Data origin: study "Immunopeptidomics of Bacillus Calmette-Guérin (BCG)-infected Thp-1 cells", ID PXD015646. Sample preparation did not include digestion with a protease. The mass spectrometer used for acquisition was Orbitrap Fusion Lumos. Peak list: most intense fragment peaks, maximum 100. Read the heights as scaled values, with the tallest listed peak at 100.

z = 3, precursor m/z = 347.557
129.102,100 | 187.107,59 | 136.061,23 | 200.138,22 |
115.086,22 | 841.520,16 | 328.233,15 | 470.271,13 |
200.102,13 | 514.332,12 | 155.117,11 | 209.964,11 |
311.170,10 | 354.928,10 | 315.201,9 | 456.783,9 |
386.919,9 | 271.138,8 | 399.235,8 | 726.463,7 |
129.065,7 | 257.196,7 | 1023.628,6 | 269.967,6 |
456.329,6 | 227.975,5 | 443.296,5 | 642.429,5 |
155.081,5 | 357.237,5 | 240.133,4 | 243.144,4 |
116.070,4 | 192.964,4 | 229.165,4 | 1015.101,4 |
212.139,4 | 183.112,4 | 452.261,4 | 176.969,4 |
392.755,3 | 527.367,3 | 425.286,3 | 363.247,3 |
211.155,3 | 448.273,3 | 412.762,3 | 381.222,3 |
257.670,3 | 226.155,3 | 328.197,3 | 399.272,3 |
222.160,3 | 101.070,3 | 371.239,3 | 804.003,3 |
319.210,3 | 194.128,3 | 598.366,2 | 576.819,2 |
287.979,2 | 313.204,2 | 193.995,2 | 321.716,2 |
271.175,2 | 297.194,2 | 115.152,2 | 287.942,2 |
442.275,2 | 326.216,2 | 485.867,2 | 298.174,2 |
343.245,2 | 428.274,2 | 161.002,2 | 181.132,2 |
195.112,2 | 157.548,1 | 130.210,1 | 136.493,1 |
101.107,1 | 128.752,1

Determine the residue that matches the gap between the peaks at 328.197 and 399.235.
It works out to 71.038, which fits alanine (A) (residue mass 71.037).

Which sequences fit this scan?
* KAGAAKAKKPA | 0.99

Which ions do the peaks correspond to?
- y2 +PA, 187.107
- y3 +K, 315.201
- y4 +K, 443.296
- y5 +A, 514.332
- y5(2+), 257.670
- y6 +K, 642.429
- y6(2+), 321.716
- y7(2+) +A, 357.237
- y8(2+) +A, 392.755
- y9 +G, 841.520
- y10(2+) +A, 456.783
- b2 +KA, 200.138
- b4 +GA, 328.197
- b5 +A, 399.235
- b7 +KA, 598.366
- b8 +K, 726.463
- y3-NH3, 298.174
- y4-H2O, 425.286
- y6-NH3(2+), 313.204
- y10-NH3(2+), 448.273
- b2-NH3, 183.112
- b3-NH3, 240.133
- b4-NH3, 311.170
- b5-H2O, 381.222
- a1, 101.107
- a3, 229.165
- a5, 371.239
- internal AGA, 200.102
- internal AGAA, 271.138
- internal AAK, 271.175
- internal KAK, 328.233
- internal AKAK, 399.272
- internal KAKK, 456.329

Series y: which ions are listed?
y2, y3, y4, y5, y6, y7, y8, y9 and y10.

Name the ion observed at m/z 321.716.
The ion observed at m/z 321.716 is y6(2+). It represents the last 6 residues (KAKKPA), charge 2+.

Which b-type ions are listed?
b2, b4, b5, b7 and b8.

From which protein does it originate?
Histone H1.4 (H1-4, P10412, Homo sapiens), residues 122 to 132 (shared; other genes: 1).